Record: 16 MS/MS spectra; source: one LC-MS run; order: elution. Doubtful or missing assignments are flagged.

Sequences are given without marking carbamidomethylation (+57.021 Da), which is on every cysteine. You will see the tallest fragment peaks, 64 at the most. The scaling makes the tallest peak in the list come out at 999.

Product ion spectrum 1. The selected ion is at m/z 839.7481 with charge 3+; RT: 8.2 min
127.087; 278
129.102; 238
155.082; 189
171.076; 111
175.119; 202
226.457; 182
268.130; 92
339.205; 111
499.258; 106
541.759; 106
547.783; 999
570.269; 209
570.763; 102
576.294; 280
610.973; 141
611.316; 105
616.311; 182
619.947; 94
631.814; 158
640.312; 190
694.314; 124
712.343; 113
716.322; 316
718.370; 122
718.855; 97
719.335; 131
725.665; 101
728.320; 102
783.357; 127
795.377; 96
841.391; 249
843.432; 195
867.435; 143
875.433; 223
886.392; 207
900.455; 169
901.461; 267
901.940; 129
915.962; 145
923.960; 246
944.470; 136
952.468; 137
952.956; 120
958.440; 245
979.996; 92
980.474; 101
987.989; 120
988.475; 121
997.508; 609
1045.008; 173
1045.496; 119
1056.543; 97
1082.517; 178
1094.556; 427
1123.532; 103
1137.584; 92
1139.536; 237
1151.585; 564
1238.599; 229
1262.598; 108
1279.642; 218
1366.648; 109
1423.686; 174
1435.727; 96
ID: GETGAPGLKGENGLPGENGAPGPMGPR (confidence 0.60)
Assignments: y1+ = 175.119, b11++ = 499.258, y11++ = 541.759, y12++ = 570.269, b16++ = 718.370, b21++ = 952.468, b11-NH3+ = 980.474, b11+ = 997.508, y11+ = 1082.517, b25++ = 1123.532, y12+ = 1139.536, b16+ = 1435.727

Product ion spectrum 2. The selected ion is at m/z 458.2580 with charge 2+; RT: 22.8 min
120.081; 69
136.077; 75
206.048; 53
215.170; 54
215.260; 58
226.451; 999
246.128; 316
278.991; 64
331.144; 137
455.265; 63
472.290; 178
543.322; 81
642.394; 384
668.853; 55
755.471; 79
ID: CLVTVPAR (confidence 0.90)
Assignments: a2+ = 246.128, y5+ = 543.322, y6+ = 642.394, y7+ = 755.471

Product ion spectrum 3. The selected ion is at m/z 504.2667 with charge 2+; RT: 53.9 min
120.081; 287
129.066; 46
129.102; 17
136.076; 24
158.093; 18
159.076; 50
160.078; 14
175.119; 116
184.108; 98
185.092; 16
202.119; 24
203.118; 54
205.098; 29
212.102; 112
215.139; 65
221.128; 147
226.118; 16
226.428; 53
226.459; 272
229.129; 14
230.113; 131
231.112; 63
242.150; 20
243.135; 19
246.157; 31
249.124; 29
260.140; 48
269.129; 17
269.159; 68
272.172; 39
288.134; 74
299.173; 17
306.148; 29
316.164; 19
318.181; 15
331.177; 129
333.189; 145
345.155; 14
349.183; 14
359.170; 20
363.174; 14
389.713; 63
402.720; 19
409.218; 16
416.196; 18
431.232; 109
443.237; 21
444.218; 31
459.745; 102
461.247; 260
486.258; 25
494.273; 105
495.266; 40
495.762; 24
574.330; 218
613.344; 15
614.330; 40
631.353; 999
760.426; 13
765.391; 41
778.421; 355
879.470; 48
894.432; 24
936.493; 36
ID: AGTFGLQSAR (confidence 0.99)
Assignments: imm. F = 120.081, b2+ = 129.066, y1-NH3+ = 158.093, internal GT = 159.076, internal GT isotope = 160.078, y1+ = 175.119, a3+ = 202.119, internal FG = 205.098, b3-H2O+ = 212.102, internal TF-CO = 221.128, y2-NH3+ = 229.129, b3+ = 230.113, internal TF-H2O = 231.112, internal LQ = 242.150, y2+ = 246.157, internal TF = 249.124, internal GTF-H2O = 288.134, internal GLQ = 299.173, internal GTF = 306.148, y3-NH3+ = 316.164, internal FGL = 318.181, y3+ = 333.189, b4-H2O+ = 359.170, y7++ = 389.713, b5-H2O+ = 416.196, y8-H2O++ = 431.232, y4-H2O+ = 443.237, y4-NH3+ = 444.218, y9-H2O++ = 459.745, y4+ = 461.247, p-H2O++ = 495.266, y5+ = 574.330, y6-H2O+ = 613.344, y6-NH3+ = 614.330, y6+ = 631.353, y7+ = 778.421, y8+ = 879.470, y9+ = 936.493

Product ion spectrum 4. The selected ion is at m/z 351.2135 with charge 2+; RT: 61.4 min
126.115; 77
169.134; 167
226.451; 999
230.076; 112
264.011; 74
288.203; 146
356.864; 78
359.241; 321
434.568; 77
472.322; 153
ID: GDGVILK (confidence 0.30) / GDGVLLK (confidence 0.30)
The I/L forms fit the peaks equally well.
Assignments, assuming the first: b3+ = 230.076

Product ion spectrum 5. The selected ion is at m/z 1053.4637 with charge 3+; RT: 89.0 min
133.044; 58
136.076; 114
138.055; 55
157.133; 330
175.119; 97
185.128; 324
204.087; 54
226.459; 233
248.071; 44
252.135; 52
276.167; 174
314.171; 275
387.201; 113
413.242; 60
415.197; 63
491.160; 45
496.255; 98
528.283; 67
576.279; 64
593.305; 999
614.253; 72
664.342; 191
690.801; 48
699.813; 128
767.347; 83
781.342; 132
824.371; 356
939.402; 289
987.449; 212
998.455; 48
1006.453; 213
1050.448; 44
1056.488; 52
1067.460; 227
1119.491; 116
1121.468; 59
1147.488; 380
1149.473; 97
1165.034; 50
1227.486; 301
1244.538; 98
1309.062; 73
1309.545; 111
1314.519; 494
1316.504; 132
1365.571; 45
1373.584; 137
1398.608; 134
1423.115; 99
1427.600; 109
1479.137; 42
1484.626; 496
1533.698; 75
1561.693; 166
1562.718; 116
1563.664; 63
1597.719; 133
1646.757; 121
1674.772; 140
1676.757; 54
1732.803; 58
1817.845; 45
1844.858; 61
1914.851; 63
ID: ALEVEECRCPPGYIGLSCQDCAPGYTR (confidence 0.99)
Assignments: imm. C(cam) = 133.044, imm. Y = 136.076, a2+ = 157.133, y1+ = 175.119, b2+ = 185.128, internal SC = 248.071, internal PPG = 252.135, y2+ = 276.167, b3+ = 314.171, b4+ = 413.242, internal PPGY = 415.197, y4+ = 496.255, internal PPGYI = 528.283, y5-NH3+ = 576.279, y5+ = 593.305, y10++ = 614.253, y6+ = 664.342, b12-H2O++ = 690.801, b12++ = 699.813, b13++ = 781.342, y7+ = 824.371, y8+ = 939.402, b8+ = 987.449, y18++ = 1006.453, y9-NH3+ = 1050.448, y9+ = 1067.460, a9+ = 1119.491, b9+ = 1147.488, y10+ = 1227.486, b10+ = 1244.538, y22++ = 1309.062, y11+ = 1314.519, y23++ = 1373.584, b12+ = 1398.608, y24++ = 1423.115, y12+ = 1427.600, y25-NH3++ = 1479.137, y13+ = 1484.626, b13+ = 1561.693, y14+ = 1597.719, b14+ = 1674.772, b16+ = 1844.858, y17+ = 1914.851

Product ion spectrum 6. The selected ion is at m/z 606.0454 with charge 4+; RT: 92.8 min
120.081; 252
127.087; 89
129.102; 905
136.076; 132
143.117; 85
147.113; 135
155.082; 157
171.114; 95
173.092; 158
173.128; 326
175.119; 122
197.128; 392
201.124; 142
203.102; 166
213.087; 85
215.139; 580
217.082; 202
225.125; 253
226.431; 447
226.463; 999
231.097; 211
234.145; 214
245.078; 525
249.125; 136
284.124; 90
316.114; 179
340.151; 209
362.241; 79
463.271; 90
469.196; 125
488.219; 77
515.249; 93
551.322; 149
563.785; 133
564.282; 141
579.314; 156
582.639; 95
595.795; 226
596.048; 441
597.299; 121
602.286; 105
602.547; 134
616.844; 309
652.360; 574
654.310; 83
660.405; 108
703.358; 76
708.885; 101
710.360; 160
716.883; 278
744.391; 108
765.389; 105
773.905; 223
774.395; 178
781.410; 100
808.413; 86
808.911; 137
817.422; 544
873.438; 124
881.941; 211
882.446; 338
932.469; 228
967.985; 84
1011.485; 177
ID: ELDEATESNEAMGREVNALKSK (confidence 0.99)
Assignments: y1-H2O+ = 129.102, y1+ = 147.113, a2+ = 215.139, b2-H2O+ = 225.125, y2+ = 234.145, internal DEA = 316.114, b3-H2O+ = 340.151, y3+ = 362.241, b4-H2O+ = 469.196, y10++ = 551.322, y11++ = 616.844, y12++ = 652.360, y6+ = 660.405, y13++ = 716.883, y14-NH3++ = 765.389, y14++ = 773.905, y15-H2O++ = 808.413, y15-NH3++ = 808.911, y15++ = 817.422, y16-NH3++ = 873.438, y16++ = 881.941, y16++ isotope = 882.446, y17++ = 932.469, y18++ = 967.985

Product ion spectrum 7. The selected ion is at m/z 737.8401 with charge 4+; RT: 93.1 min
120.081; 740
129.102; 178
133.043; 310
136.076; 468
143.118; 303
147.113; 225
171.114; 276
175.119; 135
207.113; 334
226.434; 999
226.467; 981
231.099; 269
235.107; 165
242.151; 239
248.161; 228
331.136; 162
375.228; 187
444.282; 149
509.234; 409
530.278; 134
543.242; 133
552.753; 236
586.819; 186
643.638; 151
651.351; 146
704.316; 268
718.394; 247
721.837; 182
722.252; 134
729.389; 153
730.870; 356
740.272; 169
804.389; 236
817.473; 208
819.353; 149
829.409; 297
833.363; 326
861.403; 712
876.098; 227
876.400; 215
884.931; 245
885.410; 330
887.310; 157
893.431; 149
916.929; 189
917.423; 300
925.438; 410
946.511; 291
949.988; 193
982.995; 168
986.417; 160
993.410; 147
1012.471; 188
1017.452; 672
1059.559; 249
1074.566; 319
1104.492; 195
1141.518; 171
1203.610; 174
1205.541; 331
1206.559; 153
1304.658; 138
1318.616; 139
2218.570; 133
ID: EGYCFTEVLQNM[+15.9949]CQIGSSNRNPVTK (confidence 0.90)
Assignments: imm. F = 120.081, y1-H2O+ = 129.102, imm. C(cam) = 133.043, imm. Y = 136.076, y1+ = 147.113, y2+ = 248.161, y4+ = 444.282, y10++ = 530.278, y11++ = 586.819, p-CH4SO++++ = 721.837, y13++ = 730.870, b6-H2O+ = 740.272, y14++ = 804.389, y15-CH4SO++ = 829.409, y15++ = 861.403, b7+ = 887.310, y16-NH3++ = 916.929, y16-NH3++ isotope = 917.423, y16++ = 925.438, y10+ = 1059.559

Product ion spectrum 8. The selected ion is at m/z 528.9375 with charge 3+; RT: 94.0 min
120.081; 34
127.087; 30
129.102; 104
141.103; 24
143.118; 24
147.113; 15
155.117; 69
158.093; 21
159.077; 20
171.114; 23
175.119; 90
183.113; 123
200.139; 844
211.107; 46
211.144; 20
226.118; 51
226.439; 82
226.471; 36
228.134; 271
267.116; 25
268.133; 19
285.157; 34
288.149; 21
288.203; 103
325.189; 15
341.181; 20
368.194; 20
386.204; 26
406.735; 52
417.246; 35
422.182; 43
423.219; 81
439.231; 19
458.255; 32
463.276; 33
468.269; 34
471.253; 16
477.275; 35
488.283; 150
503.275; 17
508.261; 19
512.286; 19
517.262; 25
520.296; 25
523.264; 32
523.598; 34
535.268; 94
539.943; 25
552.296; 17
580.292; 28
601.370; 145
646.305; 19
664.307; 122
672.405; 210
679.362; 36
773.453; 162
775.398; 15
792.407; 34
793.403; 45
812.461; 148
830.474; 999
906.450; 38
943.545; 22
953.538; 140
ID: RM[+15.9949]YIVNKEICSR (confidence 0.90)
Assignments: y1-NH3+ = 158.093, y1+ = 175.119, y4++ = 268.133, y3+ = 422.182, y4-H2O+ = 517.262, p-NH3+++ = 523.264, p-NH3+++ isotope = 523.598, y4+ = 535.268, a4+ = 552.296, b4+ = 580.292, y5-H2O+ = 646.305, y5+ = 664.307, b5+ = 679.362, b6-H2O+ = 775.398, y6+ = 792.407, b6+ = 793.403, y7+ = 906.450
Another precursor seems to contribute: NLGTALAELR (2+, m/z 529.30): b2+ = 228.134, b3+ = 285.157, y2+ = 288.203, b4+ = 386.204, y3+ = 417.246, y4+ = 488.283, y5+ = 601.370, y6+ = 672.405, y7+ = 773.453, y8+ = 830.474

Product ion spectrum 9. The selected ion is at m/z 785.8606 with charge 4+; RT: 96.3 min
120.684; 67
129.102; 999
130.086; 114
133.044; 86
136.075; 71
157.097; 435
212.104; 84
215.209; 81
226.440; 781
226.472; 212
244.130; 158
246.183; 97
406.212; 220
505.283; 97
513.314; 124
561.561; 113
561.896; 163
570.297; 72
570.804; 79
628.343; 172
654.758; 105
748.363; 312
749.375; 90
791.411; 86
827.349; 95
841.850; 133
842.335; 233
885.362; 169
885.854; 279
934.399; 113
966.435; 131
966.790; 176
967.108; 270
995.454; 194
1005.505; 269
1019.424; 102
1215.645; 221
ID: GVSPNYPRPCQPCHCDPIGSLNEVCVK (confidence 0.90)
Assignments: a2+ = 129.102, y1-NH3+ = 130.086, imm. C(cam) = 133.044, imm. Y = 136.075, b2+ = 157.097, internal PN = 212.104, b3+ = 244.130, y2+ = 246.183, y3+ = 406.212, y4+ = 505.283, y6+ = 748.363, y16-NH3++ = 934.399, y24+++ = 966.435, y25+++ = 995.454, y9+ = 1005.505, y11+ = 1215.645

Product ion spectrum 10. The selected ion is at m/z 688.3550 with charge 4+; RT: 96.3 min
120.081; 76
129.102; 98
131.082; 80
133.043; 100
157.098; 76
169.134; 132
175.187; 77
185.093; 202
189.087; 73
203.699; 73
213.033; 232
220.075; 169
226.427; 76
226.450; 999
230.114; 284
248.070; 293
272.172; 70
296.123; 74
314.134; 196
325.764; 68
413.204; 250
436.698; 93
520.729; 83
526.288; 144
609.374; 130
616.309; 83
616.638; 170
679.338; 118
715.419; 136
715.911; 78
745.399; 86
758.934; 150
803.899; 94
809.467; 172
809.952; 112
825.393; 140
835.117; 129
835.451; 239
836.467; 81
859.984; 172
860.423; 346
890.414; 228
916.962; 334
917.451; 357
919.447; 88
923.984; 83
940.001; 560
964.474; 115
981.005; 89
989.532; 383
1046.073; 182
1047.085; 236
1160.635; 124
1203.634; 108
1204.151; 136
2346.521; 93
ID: SCPSEVLVCTTSPDRPGPPTRPLVK (confidence 0.90)
Assignments: y1-H2O+ = 129.102, imm. C(cam) = 133.043, a2+ = 220.075, b2+ = 248.070, internal PSE-H2O = 296.123, internal PSE = 314.134, internal PSEV = 413.204, internal PSEVL = 526.288, y11++ = 609.374, y13++ = 715.419, y14++ = 758.934, y23+++ = 835.117, y23+++ isotope = 835.451, y16++ = 859.984, y17++ = 940.001, y18++ = 989.532, y19++ = 1046.073, y22++ = 1203.634

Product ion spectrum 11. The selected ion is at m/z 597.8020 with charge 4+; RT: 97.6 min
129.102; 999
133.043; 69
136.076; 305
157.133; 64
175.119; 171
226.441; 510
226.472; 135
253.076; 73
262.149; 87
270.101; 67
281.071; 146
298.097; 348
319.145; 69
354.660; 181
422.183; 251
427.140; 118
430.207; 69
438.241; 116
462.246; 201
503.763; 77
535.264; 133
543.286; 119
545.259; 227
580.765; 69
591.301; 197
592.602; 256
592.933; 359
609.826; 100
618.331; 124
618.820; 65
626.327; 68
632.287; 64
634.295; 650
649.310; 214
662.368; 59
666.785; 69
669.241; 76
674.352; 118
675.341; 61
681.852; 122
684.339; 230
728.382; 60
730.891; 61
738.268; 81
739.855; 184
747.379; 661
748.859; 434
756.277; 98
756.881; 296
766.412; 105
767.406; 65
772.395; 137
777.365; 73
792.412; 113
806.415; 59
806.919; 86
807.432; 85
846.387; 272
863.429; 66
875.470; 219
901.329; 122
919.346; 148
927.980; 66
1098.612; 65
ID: SRDALTQINVHYGGVQNLCSR (confidence 0.99)
Assignments: imm. C(cam) = 133.043, imm. Y = 136.076, y1+ = 175.119, y2+ = 262.149, y3+ = 422.183, b4+ = 430.207, y4+ = 535.264, b5+ = 543.286, b11-NH3++ = 609.826, b11++ = 618.331, b6-H2O+ = 626.327, y5-NH3+ = 632.287, y5+ = 649.310, b13++ = 728.382, b14++ = 756.881, b7+ = 772.395, y6+ = 777.365, b15++ = 806.415, b15++ isotope = 806.919, b10+ = 1098.612
Another precursor seems to contribute: CHEGGQSYKIGDTWR (3+, m/z 598.60): b2+ = 298.097, b3+ = 427.140, y3+ = 462.246, y5+ = 634.295, b6+ = 669.241, y6+ = 747.379, b7+ = 756.277, y7+ = 875.470

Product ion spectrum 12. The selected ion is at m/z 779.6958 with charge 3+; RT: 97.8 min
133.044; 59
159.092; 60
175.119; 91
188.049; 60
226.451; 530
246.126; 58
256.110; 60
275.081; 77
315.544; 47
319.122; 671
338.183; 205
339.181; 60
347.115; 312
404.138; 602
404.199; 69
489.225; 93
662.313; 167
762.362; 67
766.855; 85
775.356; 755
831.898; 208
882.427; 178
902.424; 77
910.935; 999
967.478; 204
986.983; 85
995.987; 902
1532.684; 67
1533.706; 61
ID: CWGIGTIPEACPVRGSEEYR (confidence 0.90)
Assignments: a1+ = 133.044, imm. W = 159.092, y1+ = 175.119, a2+ = 319.122, y2+ = 338.183, b2+ = 347.115, b3+ = 404.138, y11++ = 662.313, y13-NH3++ = 766.855, y13++ = 775.356, y14++ = 831.898, y15++ = 882.427, y16-NH3++ = 902.424, y16++ = 910.935, y17++ = 967.478, y18-H2O++ = 986.983, y18++ = 995.987, y13-NH3+ = 1532.684

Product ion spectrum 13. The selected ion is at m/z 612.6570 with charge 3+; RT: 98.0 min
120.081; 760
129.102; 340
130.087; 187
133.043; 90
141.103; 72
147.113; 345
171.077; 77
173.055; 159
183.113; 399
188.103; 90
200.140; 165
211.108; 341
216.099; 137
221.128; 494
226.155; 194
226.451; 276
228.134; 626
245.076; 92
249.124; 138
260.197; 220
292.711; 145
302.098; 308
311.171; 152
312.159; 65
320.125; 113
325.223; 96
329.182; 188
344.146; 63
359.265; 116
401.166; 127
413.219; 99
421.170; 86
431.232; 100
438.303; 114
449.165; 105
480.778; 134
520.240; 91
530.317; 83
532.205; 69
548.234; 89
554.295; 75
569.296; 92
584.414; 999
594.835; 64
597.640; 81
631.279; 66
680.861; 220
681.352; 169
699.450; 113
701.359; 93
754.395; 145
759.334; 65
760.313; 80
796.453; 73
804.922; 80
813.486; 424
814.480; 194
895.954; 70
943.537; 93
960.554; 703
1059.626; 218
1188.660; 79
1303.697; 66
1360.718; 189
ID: LNTFGDEVFNDPKVLK (confidence 0.99)
Assignments: imm. F = 120.081, y1-H2O+ = 129.102, y1-NH3+ = 130.087, y1+ = 147.113, internal GD = 173.055, internal NT-CO = 188.103, a2+ = 200.140, b2-NH3+ = 211.108, internal NT = 216.099, internal TF-CO = 221.128, internal PK = 226.155, b2+ = 228.134, internal DE = 245.076, internal TF = 249.124, y2+ = 260.197, y5++ = 292.711, internal GDE = 302.098, b3-H2O+ = 311.171, b3-NH3+ = 312.159, internal FGD = 320.125, internal PKV = 325.223, b3+ = 329.182, internal DEV = 344.146, y3+ = 359.265, internal GDEV = 401.166, internal TFGD = 421.170, internal FGDE = 449.165, y8++ = 480.778, y9++ = 530.317, y5+ = 584.414, y10++ = 594.835, b6-NH3+ = 631.279, y12++ = 680.861, y6+ = 699.450, y13++ = 754.395, b7-H2O+ = 759.334, b7-NH3+ = 760.313, y7-NH3+ = 796.453, y14++ = 804.922, y7+ = 813.486, y8-NH3+ = 943.537, y8+ = 960.554, y9+ = 1059.626, y10+ = 1188.660, y11+ = 1303.697, y12+ = 1360.718

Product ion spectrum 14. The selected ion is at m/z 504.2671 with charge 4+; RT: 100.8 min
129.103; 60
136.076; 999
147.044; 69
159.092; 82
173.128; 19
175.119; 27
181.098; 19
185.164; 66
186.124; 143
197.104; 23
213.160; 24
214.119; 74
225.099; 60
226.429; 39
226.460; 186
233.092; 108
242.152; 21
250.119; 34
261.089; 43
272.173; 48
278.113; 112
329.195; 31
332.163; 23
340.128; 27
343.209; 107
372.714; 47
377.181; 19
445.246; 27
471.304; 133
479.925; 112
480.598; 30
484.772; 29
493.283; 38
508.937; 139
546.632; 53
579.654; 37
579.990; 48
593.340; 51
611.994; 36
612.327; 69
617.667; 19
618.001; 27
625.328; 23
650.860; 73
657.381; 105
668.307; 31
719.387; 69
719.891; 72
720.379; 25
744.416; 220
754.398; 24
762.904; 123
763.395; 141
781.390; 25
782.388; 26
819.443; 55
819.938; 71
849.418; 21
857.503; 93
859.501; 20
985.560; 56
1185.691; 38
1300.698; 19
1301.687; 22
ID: YNVISHDSIQISWKAPR (confidence 0.99)
Assignments: imm. Y = 136.076, imm. W = 159.092, y1+ = 175.119, internal VI-CO = 185.164, internal NV-CO = 186.124, internal SH-CO = 197.104, internal VI = 213.160, internal NV = 214.119, internal SH = 225.099, internal IQ = 242.152, a2+ = 250.119, b2-NH3+ = 261.089, y2+ = 272.173, b2+ = 278.113, y5++ = 329.195, internal SHD = 340.128, y3+ = 343.209, y6++ = 372.714, b3+ = 377.181, y4+ = 471.304, y12+++ = 479.925, y8-NH3++ = 484.772, y8++ = 493.283, y13+++ = 508.937, y14+++ = 546.632, y15+++ = 579.654, y15+++ isotope = 579.990, y10++ = 593.340, y16+++ = 617.667, y16+++ isotope = 618.001, y11++ = 650.860, y5+ = 657.381, y12++ = 719.387, y12++ isotope = 719.891, y6+ = 744.416, y13++ = 762.904, y14++ = 819.443, y14++ isotope = 819.938, y7+ = 857.503, y8+ = 985.560, y11+ = 1300.698

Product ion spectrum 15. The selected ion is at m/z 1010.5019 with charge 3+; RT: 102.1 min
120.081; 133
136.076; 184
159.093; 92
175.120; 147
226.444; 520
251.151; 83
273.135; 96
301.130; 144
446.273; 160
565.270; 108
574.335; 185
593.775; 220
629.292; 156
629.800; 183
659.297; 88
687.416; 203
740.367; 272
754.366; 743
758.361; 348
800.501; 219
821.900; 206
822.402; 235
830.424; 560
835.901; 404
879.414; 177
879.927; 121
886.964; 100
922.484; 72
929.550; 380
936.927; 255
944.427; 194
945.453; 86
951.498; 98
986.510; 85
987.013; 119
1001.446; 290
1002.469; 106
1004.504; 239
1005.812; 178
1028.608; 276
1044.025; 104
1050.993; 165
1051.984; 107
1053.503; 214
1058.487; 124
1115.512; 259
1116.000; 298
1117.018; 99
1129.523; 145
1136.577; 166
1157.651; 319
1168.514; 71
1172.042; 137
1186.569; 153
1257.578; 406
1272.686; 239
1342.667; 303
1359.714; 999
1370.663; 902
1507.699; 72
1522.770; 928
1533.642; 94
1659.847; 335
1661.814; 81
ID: CDRNLVWNAGALHYSDEVEIIQGLTR (confidence 0.99)
Assignments: imm. Y = 136.076, imm. W = 159.093, y1+ = 175.120, internal LH = 251.151, internal WN-CO = 273.135, internal WN = 301.130, y4+ = 446.273, b9++ = 565.270, y5+ = 574.335, b10++ = 593.775, b11++ = 629.292, b5+ = 659.297, y6+ = 687.416, b13++ = 754.366, b6+ = 758.361, y7+ = 800.501, y14-NH3++ = 821.900, y14-NH3++ isotope = 822.402, y14++ = 830.424, b14++ = 835.901, b15++ = 879.414, y15++ = 886.964, y16++ = 922.484, y8+ = 929.550, b16++ = 936.927, b7+ = 944.427, y18++ = 986.510, y18++ isotope = 987.013, b17++ = 1001.446, p-H2O+++ = 1004.504, y9+ = 1028.608, b18++ = 1050.993, b8+ = 1058.487, b19++ = 1115.512, b9+ = 1129.523, y20++ = 1136.577, y10+ = 1157.651, b10-H2O+ = 1168.514, b20++ = 1172.042, b11+ = 1257.578, y11+ = 1272.686, y12-NH3+ = 1342.667, y12+ = 1359.714, b12+ = 1370.663, y13+ = 1522.770, y14+ = 1659.847

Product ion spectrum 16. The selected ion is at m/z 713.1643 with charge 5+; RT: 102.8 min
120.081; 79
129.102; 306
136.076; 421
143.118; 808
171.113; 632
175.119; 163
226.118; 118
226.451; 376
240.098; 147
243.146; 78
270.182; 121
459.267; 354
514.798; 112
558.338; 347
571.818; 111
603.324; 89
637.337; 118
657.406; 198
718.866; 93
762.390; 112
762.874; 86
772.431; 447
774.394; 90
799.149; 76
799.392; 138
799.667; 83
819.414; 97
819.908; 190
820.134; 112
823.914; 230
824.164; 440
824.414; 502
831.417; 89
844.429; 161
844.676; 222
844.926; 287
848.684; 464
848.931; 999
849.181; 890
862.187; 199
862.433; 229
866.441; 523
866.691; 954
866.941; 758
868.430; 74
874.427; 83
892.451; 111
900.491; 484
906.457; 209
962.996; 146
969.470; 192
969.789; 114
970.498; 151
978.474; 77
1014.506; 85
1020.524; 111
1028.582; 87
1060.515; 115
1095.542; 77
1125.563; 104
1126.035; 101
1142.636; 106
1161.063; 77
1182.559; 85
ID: VAVVQYSDRTRPEFYLNSYMNKQDVVNAVR (confidence 0.99)
Assignments: imm. F = 120.081, imm. Y = 136.076, a2+ = 143.118, b2+ = 171.113, y1+ = 175.119, internal NK = 243.146, b3+ = 270.182, y4+ = 459.267, y9++ = 514.798, y5+ = 558.338, y10++ = 571.818, y11++ = 637.337, y6+ = 657.406, y12++ = 718.866, y13++ = 762.390, y7+ = 772.431, y14++ = 819.414, y14++ isotope = 819.908, b8-H2O+ = 844.429, b8+ = 862.433, y15-H2O++ = 866.941, y8+ = 900.491, b15++ = 906.457, b16++ = 962.996, y9+ = 1028.582, y18++ = 1095.542, y10+ = 1142.636

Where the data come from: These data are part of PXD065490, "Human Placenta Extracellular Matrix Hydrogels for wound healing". This sample is of Homo sapiens origin. Sample conditions: material: decellularized placental extracellular matrix. Protein cleavage by trypsin. Measurements were performed with Orbitrap Exploris 480 as the instrument.